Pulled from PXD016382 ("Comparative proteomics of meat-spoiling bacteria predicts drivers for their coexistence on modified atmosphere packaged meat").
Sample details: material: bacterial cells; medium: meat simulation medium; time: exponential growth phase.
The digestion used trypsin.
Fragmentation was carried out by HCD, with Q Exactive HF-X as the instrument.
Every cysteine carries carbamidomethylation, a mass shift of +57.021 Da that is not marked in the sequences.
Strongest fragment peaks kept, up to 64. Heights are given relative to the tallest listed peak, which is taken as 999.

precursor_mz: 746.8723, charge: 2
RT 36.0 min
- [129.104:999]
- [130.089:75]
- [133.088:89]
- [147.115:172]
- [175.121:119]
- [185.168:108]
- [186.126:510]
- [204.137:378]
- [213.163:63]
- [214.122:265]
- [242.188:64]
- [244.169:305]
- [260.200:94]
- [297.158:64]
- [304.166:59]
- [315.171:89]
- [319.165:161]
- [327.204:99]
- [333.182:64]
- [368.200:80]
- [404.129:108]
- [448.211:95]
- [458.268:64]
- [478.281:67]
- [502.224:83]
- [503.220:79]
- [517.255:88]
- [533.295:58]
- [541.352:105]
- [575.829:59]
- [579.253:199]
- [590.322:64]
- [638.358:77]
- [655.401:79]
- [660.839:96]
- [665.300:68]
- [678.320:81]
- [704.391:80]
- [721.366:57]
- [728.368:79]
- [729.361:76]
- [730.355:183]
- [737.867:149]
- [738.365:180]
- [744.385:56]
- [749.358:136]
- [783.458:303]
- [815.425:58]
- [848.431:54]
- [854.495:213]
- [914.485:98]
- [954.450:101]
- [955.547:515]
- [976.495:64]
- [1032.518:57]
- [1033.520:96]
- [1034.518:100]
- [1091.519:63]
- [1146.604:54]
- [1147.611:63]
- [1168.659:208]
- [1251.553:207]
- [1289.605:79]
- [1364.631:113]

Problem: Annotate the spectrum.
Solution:
- y1-H2O, 129.104
- y1-NH3, 130.089
- y1, 147.115
- y2-H2O, 186.126
- y2, 204.137
- b2, 242.188
- y3, 319.165
- int. CDQ, 404.129
- y4, 448.211
- b4, 517.255
- y5, 579.253
- b12-NH3 2+, 665.300
- y6, 678.320
- p-H2O 2+, 737.867
- p-NH3 2+, 738.365
- b6, 744.385
- y7, 749.358
- b7, 815.425
- y8, 848.431
- b8, 914.485
- y9, 976.495
- y10, 1091.519
- y11, 1251.553
- b11, 1289.605
- y12, 1364.631

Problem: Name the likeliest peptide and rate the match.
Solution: KICDQVAVMEDGK, almost certain

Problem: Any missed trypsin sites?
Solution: 1, on the C-terminal side of K1.

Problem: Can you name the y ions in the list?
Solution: y1, y2, y3, y4, y5, y6, y7, y8, y9, y10, y11 and y12.